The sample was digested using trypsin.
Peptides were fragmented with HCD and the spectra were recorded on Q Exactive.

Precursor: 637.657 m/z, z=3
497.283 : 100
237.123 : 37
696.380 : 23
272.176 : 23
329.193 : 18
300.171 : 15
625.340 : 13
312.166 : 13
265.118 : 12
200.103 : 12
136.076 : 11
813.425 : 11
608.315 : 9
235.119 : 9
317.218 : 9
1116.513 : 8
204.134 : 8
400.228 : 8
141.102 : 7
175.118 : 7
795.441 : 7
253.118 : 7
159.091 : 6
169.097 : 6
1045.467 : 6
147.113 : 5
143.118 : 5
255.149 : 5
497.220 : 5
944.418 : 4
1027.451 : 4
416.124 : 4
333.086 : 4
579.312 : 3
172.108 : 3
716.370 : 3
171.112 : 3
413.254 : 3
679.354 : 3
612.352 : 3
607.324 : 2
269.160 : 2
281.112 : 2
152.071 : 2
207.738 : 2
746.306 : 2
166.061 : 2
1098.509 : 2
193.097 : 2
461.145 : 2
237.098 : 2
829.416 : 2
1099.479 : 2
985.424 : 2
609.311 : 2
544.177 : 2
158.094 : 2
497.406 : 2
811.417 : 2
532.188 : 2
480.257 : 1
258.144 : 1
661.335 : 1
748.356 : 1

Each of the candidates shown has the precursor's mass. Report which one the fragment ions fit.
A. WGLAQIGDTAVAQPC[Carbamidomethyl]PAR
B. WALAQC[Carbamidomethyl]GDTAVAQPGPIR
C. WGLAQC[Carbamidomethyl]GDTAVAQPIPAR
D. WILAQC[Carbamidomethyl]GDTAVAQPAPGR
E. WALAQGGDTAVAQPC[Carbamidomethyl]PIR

D, i.e. WILAQC[Carbamidomethyl]GDTAVAQPAPGR.

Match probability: 99%
Peak annotations: 175.12 -> y1, 329.19 -> y3, 400.23 -> y4, 497.28 -> y5, 625.34 -> y6, 696.38 -> y7, 795.44 -> y8, 300.17 -> b2, 413.25 -> b3, 612.35 -> b5, 829.42 -> b7, 944.42 -> b8, 1045.47 -> b9, 1116.51 -> b10, 158.09 -> y1-17, 312.17 -> y3-17, 480.26 -> y5-17, 608.32 -> y6-17, 679.35 -> y7-17, 1027.45 -> b9-18, 1098.51 -> b10-18, 1099.48 -> b10-17, 272.18 -> a2, 141.10 -> int(PA-28), 143.12 -> int(AV-28), 169.10 -> int(PA), 171.11 -> int(AV), 172.11 -> int(AQ-28), 200.10 -> int(AQ), 333.09 -> int(C[Carbamidomethyl]GD), 461.15 -> int(QC[Carbamidomethyl]GD), 159.09 -> immonium W